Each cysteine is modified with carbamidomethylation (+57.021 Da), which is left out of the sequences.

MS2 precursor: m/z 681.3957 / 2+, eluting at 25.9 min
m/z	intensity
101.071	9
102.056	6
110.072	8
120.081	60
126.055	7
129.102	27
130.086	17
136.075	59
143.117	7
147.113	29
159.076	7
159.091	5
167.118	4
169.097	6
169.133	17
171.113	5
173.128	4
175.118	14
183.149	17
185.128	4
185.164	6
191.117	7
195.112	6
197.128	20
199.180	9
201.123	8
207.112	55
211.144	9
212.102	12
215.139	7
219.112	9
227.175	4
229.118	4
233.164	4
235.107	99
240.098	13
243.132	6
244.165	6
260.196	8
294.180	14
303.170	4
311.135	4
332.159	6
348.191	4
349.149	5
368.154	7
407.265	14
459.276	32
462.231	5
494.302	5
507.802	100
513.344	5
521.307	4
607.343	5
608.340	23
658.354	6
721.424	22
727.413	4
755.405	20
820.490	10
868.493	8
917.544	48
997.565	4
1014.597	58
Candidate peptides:
  YALPPVISNFIK: 99%
Formula: C67H104N14O16; Calculated mass: 1360.7755 Da; Precursor error: +1.0 ppm; Matched intensity: 78%
What each peak is: 147.113 is y1+, 260.196 is y2+, 407.265 is y3+, 521.307 is y4+, 608.340 is y5+, 721.424 is y6+, 820.490 is y7+, 917.544 is y8+, 459.276 is y8++, 1014.597 is y9+, 507.802 is y9++, 235.107 is b2+, 348.191 is b3+, 129.102 is y1-H2O+, 130.086 is y1-NH3+, 997.565 is y9-NH3+, 207.112 is a2+, 167.118 is int. PP-CO, 169.133 is int. PV-CO, 173.128 is int. IS-CO, 183.149 is int. LP-CO, 185.128 is int. AL, 195.112 is int. PP, 197.128 is int. PV, 201.123 is int. IS, 211.144 is int. LP, 294.180 is int. PPV, 349.149 is int. SNF, 462.231 is int. ISNF, 658.354 is int. PVISNF, 120.081 is imm. F, 136.075 is imm. Y

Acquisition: Digestion of the proteins employed trypsin. The peptide ions were fragmented by HCD; the mass spectrometer was Q Exactive HF.